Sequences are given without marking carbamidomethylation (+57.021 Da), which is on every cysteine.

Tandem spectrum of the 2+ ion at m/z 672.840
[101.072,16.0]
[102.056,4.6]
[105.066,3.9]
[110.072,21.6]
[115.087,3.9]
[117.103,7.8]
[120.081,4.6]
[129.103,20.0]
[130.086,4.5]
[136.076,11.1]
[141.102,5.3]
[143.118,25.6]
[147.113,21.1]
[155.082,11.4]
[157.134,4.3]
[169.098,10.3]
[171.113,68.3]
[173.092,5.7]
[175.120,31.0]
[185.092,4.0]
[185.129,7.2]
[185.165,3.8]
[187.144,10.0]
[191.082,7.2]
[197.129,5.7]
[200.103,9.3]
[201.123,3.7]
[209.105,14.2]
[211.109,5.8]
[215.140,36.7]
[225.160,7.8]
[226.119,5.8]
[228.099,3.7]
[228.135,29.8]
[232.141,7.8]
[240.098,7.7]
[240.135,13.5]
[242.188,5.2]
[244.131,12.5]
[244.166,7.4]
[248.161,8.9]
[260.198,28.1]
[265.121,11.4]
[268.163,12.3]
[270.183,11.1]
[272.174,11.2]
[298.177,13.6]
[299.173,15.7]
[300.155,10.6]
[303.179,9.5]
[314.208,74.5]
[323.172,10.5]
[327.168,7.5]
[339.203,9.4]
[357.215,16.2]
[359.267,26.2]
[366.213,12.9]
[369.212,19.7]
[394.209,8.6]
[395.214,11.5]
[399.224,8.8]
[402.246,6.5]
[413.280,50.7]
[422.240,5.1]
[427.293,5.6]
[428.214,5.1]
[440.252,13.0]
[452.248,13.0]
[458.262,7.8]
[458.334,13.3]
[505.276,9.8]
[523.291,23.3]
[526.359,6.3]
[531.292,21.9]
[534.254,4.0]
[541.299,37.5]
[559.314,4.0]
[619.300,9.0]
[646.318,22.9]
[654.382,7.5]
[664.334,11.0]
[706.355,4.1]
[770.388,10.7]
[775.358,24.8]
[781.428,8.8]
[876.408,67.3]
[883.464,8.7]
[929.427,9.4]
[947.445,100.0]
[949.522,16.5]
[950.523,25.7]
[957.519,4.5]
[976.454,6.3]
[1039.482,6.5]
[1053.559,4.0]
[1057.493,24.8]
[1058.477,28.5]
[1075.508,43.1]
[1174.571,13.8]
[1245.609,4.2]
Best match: VAVQATEDEVAGR
How sure: almost certain, 99%
Mods: none; Molecular formula: C55H93N17O22; Intensity explained: 41%; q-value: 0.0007; Observed mass: 1343.665 Da; Peptide ends: one end was not made by the enzyme; Residues the ladder does not order: none
Interpreted peaks: y1 (175.12), y2 (232.14), y3 (303.18), y4 (402.25), y5 (531.29), y6 (646.32), y7 (775.36), y8 (876.41), y9 (947.45), y10 (1075.51), y11 (1174.57), y12 (1245.61), b2 (171.11), b3 (270.18), y9-H2O (929.43), y10-H2O (1057.49), y10-NH3 (1058.48), b5-NH3 (452.25), a2 (143.12), a3 (242.19), parent-NH3++ (664.33), internal VAG (228.14), internal AVQ (299.17), internal EVA (300.16), imm. Q (101.07), imm. E (102.06)

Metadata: The sample under study is from Streptomyces rimosus subsp. rimosus. The sample: material: cells. The peptides result from digestion with trypsin. Instrument = Q Exactive HF. Where isotope peaks gave a fragment's charge, it was converted to its singly charged m/z.